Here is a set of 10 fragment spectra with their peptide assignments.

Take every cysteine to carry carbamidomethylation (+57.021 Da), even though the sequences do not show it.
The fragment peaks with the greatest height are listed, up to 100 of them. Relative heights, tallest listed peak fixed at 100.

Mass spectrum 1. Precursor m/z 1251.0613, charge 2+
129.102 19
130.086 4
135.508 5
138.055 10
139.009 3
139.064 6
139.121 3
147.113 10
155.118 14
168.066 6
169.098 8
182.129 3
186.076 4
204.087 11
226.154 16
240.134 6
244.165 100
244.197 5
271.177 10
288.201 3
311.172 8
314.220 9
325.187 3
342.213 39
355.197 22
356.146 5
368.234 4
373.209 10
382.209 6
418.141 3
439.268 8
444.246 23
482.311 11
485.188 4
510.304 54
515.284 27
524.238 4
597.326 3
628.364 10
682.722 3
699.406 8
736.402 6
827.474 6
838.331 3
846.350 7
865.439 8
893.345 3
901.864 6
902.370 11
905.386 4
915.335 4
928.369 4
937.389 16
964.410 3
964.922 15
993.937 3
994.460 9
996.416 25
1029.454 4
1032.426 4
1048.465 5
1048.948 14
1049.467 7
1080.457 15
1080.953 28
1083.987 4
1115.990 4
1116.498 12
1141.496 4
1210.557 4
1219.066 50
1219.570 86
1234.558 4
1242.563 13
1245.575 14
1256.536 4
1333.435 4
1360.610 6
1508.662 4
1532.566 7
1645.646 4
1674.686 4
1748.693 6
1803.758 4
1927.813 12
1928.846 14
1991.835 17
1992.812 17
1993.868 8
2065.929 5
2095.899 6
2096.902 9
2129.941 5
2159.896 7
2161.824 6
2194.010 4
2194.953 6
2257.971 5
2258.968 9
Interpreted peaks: 129.102 is y1-H2O | 130.086 is y1-NH3 | 147.113 is y1 | 169.098 is int AP | 182.129 is b2-H2O | 226.154 is y2-H2O | 240.134 is int AAP | 244.165 is y2 | 271.177 is b3 | 311.172 is int AAAP | 314.220 is a4 | 325.187 is b4-NH3 | 342.213 is b4 | 355.197 is y3-H2O | 356.146 is int PEE | 373.209 is y3 | 418.141 is int CEQ | 439.268 is b5 | 444.246 is y4 | 482.311 is a6 | 485.188 is int PEEE | 510.304 is b6 | 515.284 is y5 | 524.238 is int PAPEE | 628.364 is y6 | 699.406 is y7 | 736.402 is b8 | 827.474 is y8 | 865.439 is b9 | 893.345 is b16-NH3++ | 901.864 is b16++ | 902.370 is b16++ isotope | 928.369 is b17-H2O++ | 937.389 is b17++ | 993.937 is b18++ | 996.416 is y17++ | 1029.454 is b19++ | 1048.465 is y19-CH4SO++ | 1080.457 is y19++ | 1080.953 is y19++ isotope | 1083.987 is y20-CH4SO++ | 1115.990 is y20++ | 1219.066 is parent-CH4SO++ | 1219.570 is parent-CH4SO++ isotope | 1242.563 is parent-NH3++ | 1245.575 is y11 | 1256.536 is b12 | 1360.610 is y12 | 1674.686 is b15 | 1748.693 is y15-NH3 | 1991.835 is y17 | 2159.896 is y19 | 2257.971 is b21 | 2258.968 is b21 isotope
Proposed sequence: KAAAPAPEEEM(+15.99)DECEQALAAEPK [99%]

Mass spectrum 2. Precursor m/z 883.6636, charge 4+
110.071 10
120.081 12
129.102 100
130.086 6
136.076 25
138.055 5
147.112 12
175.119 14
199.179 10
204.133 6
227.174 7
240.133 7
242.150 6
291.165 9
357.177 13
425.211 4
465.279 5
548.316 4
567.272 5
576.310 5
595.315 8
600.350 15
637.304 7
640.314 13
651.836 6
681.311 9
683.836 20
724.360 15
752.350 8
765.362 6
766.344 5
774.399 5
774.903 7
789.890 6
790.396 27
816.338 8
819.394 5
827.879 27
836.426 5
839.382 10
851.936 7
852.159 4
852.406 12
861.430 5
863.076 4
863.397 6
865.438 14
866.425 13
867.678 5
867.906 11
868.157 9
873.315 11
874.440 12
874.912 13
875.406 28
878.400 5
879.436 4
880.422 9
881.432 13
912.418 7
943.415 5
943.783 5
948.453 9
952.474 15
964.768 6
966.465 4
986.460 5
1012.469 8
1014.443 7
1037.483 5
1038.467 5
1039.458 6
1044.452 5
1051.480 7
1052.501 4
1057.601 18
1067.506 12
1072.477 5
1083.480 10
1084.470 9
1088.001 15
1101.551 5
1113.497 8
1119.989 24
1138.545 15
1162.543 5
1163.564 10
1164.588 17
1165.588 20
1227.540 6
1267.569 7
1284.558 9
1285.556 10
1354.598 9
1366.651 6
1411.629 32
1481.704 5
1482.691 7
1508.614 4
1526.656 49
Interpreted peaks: 110.071 is imm. H | 120.081 is imm. F | 129.102 is y1-H2O | 130.086 is y1-NH3 | 147.112 is y1 | 199.179 is a2 | 204.133 is y2 | 227.174 is b2 | 291.165 is y3 | 567.272 is y5 | 576.310 is b5-CH4SO | 640.314 is b5 | 651.836 is y12-CH4SO++ | 681.311 is y6 | 683.836 is y12++ | 752.350 is y7 | 836.426 is b7 | 852.406 is b15-H2O++ | 865.438 is y8 | 964.768 is y26+++ | 1012.469 is y9 | 1037.483 is b9 | 1083.480 is b19++ | 1119.989 is y20++ | 1165.588 is b10 | 1366.651 is y12 | 1481.704 is y13
Proposed sequence: ILEHM(+15.99)PVSNQKPDTDEAEDPEKM(+15.99)LANFESGK [99%]

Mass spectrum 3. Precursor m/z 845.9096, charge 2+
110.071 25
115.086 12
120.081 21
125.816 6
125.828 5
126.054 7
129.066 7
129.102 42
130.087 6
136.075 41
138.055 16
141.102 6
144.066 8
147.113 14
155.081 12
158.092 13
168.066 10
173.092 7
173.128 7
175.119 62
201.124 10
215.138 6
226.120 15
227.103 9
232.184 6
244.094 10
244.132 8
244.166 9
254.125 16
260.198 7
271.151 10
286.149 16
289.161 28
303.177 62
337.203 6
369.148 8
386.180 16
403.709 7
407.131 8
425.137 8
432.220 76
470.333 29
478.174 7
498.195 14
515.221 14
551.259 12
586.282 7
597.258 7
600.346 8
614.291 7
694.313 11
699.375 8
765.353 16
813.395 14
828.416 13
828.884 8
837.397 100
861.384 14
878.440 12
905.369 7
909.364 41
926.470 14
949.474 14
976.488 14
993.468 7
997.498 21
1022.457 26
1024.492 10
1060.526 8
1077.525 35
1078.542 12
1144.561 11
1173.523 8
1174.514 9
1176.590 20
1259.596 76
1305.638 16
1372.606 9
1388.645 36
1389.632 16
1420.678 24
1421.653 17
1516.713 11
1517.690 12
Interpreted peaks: 120.081 is imm. F | 158.092 is y1-NH3 | 175.119 is y1 | 254.125 is b2-NH3 | 271.151 is b2 | 286.149 is y2-NH3 | 303.177 is y2 | 369.148 is b3-NH3 | 386.180 is b3 | 432.220 is y3 | 498.195 is b4-NH3 | 515.221 is b4 | 597.258 is b5-NH3 | 614.291 is b5 | 694.313 is y5 | 765.353 is y6 | 813.395 is b7 | 837.397 is parent-NH3++ | 878.440 is y7 | 926.470 is b8 | 949.474 is y8 | 997.498 is b9 | 1060.526 is y9-NH3 | 1077.525 is y9 | 1144.561 is b10 | 1176.590 is y10 | 1259.596 is b11 | 1305.638 is y11 | 1388.645 is b12 | 1420.678 is y12 | 1516.713 is b13
Proposed sequence: NRDEVQALAFDEQR [99%]

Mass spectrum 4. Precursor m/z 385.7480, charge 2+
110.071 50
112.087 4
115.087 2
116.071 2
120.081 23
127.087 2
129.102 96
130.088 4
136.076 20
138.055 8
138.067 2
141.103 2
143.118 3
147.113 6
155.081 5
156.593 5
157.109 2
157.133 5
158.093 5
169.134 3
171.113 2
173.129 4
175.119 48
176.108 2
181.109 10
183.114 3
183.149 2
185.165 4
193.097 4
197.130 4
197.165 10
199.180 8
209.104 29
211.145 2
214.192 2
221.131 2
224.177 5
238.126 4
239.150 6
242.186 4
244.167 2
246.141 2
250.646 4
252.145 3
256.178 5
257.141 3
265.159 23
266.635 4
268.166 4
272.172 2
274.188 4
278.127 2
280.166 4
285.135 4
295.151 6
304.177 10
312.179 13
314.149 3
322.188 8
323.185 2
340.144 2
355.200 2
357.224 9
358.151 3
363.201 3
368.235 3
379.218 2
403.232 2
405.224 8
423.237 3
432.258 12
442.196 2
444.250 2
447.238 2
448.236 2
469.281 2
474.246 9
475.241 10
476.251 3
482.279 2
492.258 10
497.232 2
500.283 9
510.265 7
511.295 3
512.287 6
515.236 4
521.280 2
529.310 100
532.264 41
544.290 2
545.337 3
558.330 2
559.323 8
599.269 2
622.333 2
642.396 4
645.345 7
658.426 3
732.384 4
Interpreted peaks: 112.087 is imm. R-NH3 | 157.109 is y1-H2O | 158.093 is y1-NH3 | 175.119 is y1 | 214.192 is a2 | 224.177 is b2-H2O | 242.186 is b2 | 265.159 is y5++ | 268.166 is int IPG | 355.200 is int PGIS | 357.224 is y3-H2O | 432.258 is y4 | 511.295 is y5-H2O | 512.287 is y5-NH3 | 529.310 is y5 | 642.396 is y6
Proposed sequence: KIPGISR [98%]

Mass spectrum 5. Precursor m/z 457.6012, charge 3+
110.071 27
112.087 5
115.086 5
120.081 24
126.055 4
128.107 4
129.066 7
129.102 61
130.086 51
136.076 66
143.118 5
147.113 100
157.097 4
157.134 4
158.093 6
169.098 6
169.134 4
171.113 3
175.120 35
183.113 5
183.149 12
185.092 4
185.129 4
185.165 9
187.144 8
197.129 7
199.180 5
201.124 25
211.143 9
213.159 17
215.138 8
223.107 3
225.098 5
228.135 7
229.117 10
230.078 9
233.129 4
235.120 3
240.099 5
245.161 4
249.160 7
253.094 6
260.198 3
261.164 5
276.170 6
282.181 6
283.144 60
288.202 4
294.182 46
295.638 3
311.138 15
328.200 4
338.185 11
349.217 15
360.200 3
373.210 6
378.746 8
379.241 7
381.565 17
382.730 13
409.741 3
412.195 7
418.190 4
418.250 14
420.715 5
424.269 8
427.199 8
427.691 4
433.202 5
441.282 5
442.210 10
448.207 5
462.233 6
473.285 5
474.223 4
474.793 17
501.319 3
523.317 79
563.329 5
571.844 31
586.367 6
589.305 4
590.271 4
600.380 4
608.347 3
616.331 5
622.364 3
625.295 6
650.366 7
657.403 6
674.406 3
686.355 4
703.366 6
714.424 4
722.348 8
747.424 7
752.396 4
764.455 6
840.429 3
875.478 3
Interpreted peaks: 112.087 is imm. R-NH3 | 158.093 is y1-NH3 | 175.120 is y1 | 201.124 is a2 | 229.117 is b2 | 282.181 is int PLA | 349.217 is y10+++ | 381.565 is y11+++ | 382.730 is y7++ | 409.741 is y8-NH3++ | 418.250 is y8++ | 474.793 is y9++ | 523.317 is y10++ | 563.329 is b11++ | 571.844 is y11++ | 650.366 is y6-NH3 | 747.424 is y7-NH3 | 764.455 is y7
Proposed sequence: VEPPLAPAPRPAR [99%]

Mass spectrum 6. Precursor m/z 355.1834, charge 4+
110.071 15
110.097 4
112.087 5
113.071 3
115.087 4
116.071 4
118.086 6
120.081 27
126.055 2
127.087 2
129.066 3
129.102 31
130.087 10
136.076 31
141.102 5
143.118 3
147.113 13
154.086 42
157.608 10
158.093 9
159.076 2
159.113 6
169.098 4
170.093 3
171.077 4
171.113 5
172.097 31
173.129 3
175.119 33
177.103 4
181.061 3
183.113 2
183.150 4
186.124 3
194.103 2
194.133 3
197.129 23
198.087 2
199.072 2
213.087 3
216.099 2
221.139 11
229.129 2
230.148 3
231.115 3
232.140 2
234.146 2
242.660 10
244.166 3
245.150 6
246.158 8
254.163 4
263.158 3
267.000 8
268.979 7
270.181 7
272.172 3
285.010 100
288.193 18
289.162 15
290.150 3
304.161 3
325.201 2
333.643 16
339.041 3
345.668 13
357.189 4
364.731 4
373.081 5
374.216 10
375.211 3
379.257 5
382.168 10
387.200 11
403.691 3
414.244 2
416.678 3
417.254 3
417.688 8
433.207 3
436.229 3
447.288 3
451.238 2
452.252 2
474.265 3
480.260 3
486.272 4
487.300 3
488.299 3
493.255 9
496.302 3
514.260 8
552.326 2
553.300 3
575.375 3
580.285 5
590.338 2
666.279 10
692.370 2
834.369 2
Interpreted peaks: 110.071 is imm. H | 112.087 is imm. R-NH3 | 158.093 is y1-NH3 | 175.119 is y1 | 229.129 is y2-NH3 | 246.158 is y2 | 254.163 is b2 | 333.643 is b5++ | 357.189 is y3-NH3 | 374.216 is y3 | 382.168 is b6++ | 417.688 is b7++ | 487.300 is y4 | 666.279 is b5 | 834.369 is b7
Proposed sequence: RPCHDPAPLQAR [99%]

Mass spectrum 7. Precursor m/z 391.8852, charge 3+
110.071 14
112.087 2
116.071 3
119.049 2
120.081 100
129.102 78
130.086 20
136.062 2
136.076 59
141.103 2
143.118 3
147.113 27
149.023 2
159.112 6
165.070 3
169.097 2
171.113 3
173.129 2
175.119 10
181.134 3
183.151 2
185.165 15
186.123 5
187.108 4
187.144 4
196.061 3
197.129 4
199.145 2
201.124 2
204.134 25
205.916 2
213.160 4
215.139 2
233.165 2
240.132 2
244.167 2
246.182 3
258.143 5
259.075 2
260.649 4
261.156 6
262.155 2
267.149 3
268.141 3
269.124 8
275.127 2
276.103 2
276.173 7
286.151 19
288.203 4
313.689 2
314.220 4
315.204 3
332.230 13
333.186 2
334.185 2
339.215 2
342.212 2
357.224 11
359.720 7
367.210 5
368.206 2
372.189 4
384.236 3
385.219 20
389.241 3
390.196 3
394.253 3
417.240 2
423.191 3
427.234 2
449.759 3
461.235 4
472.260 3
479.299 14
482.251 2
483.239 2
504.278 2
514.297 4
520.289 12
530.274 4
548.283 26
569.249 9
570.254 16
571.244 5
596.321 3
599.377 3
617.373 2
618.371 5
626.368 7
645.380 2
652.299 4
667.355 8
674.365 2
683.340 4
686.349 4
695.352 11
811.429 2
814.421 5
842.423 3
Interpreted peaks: 112.087 is imm. R-NH3 | 120.081 is imm. F | 129.102 is y1-H2O | 130.086 is y1-NH3 | 136.076 is imm. Y | 147.113 is y1 | 186.123 is y2-H2O | 187.108 is y2-NH3 | 204.134 is y2 | 268.141 is b2-H2O | 269.124 is b2-NH3 | 276.173 is int FK | 286.151 is b2 | 313.689 is y5++ | 314.220 is y3-H2O | 315.204 is y3-NH3 | 332.230 is y3 | 357.224 is a3 | 367.210 is b3-H2O | 385.219 is b3 | 479.299 is y4 | 520.289 is a4 | 530.274 is b4-H2O | 548.283 is b4 | 626.368 is y5 | 667.355 is a5 | 695.352 is b5 | 814.421 is a6 | 842.423 is b6
Proposed sequence: ERVYFFKGK [99%]

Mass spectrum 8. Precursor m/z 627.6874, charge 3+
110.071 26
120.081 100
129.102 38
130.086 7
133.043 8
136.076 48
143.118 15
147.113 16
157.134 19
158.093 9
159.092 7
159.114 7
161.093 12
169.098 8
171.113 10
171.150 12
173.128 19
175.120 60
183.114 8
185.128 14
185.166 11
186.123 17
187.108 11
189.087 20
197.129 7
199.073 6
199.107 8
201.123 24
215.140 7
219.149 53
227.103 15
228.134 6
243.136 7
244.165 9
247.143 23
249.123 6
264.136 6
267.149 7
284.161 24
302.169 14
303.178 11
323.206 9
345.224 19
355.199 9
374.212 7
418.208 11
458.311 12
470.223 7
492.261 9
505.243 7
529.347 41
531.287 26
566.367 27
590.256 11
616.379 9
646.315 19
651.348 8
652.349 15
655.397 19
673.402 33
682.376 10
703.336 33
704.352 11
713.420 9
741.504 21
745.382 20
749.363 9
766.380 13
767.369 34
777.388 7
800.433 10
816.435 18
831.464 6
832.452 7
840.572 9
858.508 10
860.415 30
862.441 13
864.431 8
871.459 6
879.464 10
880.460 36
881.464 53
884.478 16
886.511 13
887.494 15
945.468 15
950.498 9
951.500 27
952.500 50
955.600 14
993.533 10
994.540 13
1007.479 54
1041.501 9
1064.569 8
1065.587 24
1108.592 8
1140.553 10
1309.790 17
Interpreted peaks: 158.093 is y1-NH3 | 173.128 is a2 | 175.120 is y1 | 183.114 is b2-H2O | 201.123 is b2 | 302.169 is a3 | 345.224 is y3 | 458.311 is y4 | 529.347 is y5 | 655.397 is y12++ | 741.504 is y7 | 832.452 is y16-NH3++ | 840.572 is y8 | 884.478 is y17++ | 955.600 is y9 | 1041.501 is b10 | 1140.553 is b11 | 1309.790 is y12
Proposed sequence: LSENGAPEKDVLVAIGLR [99%]

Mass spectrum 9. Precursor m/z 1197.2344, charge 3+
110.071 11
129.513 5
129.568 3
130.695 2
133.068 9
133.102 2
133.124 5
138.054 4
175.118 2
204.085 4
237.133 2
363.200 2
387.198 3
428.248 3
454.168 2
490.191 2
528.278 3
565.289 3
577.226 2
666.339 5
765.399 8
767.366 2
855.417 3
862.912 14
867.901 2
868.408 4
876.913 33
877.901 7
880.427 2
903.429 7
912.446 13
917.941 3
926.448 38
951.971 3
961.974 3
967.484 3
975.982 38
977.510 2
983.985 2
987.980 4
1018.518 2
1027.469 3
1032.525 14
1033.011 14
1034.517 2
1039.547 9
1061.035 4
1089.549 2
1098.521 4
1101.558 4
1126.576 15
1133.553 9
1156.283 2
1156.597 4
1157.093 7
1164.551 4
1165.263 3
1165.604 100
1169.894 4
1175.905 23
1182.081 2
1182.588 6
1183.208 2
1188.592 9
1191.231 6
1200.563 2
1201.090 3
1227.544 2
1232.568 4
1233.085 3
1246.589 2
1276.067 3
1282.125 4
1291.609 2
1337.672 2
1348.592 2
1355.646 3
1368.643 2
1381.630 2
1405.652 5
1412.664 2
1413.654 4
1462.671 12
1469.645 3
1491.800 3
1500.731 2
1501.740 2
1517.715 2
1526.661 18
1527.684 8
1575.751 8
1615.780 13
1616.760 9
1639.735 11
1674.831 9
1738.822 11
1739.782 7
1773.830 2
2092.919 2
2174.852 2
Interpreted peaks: 110.071 is imm. H | 175.118 is y1 | 237.133 is int HV | 363.200 is y3 | 387.198 is b3 | 490.191 is int PNYD | 565.289 is y5 | 666.339 is y6 | 765.399 is y7 | 767.366 is b7-NH3 | 855.417 is b8 | 867.901 is b16-H2O++ | 868.408 is b16-NH3++ | 876.913 is b16++ | 880.427 is y8 | 917.941 is b17-NH3++ | 926.448 is b17++ | 967.484 is b18-NH3++ | 975.982 is b18++ | 987.980 is y19++ | 1027.469 is y9 | 1032.525 is b19++ | 1039.547 is b10 | 1061.035 is b20++ | 1089.549 is b21++ | 1098.521 is y10 | 1126.576 is b11 | 1175.905 is parent-CH4SO+++ | 1182.081 is b23++ | 1182.588 is b23++ isotope | 1191.231 is parent-H2O+++ | 1200.563 is y23-CH4SO++ | 1227.544 is y11 | 1232.568 is y23++ | 1246.589 is b24++ | 1276.067 is y24++ | 1282.125 is b25++ | 1291.609 is y12-CH4SO | 1337.672 is b13 | 1355.646 is b26++ | 1405.652 is y14-CH4SO | 1462.671 is b28++ | 1469.645 is y14 | 1500.731 is b14 | 1501.740 is b14 isotope | 1526.661 is y15 | 1575.751 is y16-CH4SO | 1615.780 is b15 | 1639.735 is y16 | 1738.822 is y17
Proposed sequence: TERPVNSAALSPNYDHVVLGGGQEAM(+15.99)DVTTTSTR [90%]

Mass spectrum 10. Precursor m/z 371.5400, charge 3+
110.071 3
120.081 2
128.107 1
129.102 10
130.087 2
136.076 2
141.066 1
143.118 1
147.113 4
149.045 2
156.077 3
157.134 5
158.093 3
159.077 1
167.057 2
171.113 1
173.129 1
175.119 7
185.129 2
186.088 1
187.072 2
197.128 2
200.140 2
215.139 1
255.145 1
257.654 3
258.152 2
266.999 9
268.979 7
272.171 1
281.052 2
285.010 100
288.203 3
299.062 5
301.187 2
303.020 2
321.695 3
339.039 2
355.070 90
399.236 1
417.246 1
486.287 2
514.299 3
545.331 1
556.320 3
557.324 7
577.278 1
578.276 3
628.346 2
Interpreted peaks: 158.093 is y1-NH3 | 175.119 is y1 | 257.654 is y4++ | 288.203 is y2 | 399.236 is y3-H2O | 417.246 is y3 | 514.299 is y4 | 628.346 is y5
Proposed sequence: NEIKNPEIR [90%]

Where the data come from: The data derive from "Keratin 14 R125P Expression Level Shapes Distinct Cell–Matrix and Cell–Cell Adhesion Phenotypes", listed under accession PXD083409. Sampled organism(s): Homo sapiens. Recorded for this sample: material: integrin adhesion complexes from keratinocytes; time: 72 h culture; extract: DTBP-crosslinked integrin adhesion complex isolation, in-gel trypsin digestion. Digestion protease: trypsin. Note that the instrument was Q Exactive HF.